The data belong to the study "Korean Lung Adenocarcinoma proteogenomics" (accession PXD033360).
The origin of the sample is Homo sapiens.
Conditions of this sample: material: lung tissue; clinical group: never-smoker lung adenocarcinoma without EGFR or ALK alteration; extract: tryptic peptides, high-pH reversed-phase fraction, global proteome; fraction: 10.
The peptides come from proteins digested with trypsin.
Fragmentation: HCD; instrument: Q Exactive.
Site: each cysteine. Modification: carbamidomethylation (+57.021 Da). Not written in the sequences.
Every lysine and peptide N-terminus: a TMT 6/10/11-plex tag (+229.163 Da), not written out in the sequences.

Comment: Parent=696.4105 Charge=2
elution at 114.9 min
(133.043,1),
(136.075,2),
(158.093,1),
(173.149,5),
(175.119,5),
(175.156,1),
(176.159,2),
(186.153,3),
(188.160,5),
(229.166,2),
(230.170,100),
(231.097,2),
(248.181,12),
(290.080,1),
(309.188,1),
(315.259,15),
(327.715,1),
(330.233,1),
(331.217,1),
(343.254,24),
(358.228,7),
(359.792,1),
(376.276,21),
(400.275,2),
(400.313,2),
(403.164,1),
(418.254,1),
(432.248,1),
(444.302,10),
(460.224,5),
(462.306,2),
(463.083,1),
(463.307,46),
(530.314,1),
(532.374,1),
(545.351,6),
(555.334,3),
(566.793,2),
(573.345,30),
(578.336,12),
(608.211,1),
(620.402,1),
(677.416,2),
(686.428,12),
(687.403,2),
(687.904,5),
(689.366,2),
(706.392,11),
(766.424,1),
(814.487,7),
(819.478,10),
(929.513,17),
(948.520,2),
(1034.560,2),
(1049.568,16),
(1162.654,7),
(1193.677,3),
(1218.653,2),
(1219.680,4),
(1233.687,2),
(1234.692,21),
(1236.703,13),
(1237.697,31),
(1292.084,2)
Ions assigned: y1 +K 376.28, y2 +S 463.31, y3 +D 578.34, y4 +Q 706.39, y5 +I 819.48, y6 +E 948.52, y7 +T 1049.57, b1 +I 343.25, b2 +T 444.30, b3 +E 573.35, b4 +I 686.43, b5 +Q 814.49, b6 +D 929.51, y4-NH3 689.37, b3-H2O 555.33, a1 315.26, a3 545.35, precursor-H2O^2 687.40, precursor-NH3^2 687.90, internal TE 231.10, whole tag 230.17
Sequences that fit:
  ITEIQDSK (0.99)
PTMs: only the fixed ones
Formula: C55[13C]8H108N12[15N]2O20
Mass error: -0.6 ppm
Explained intensity: 68%
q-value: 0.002
Protein match: Nuclear valosin-containing protein-like (NVL, O15381)
Species: Homo sapiens
Specificity: one end was not made by the enzyme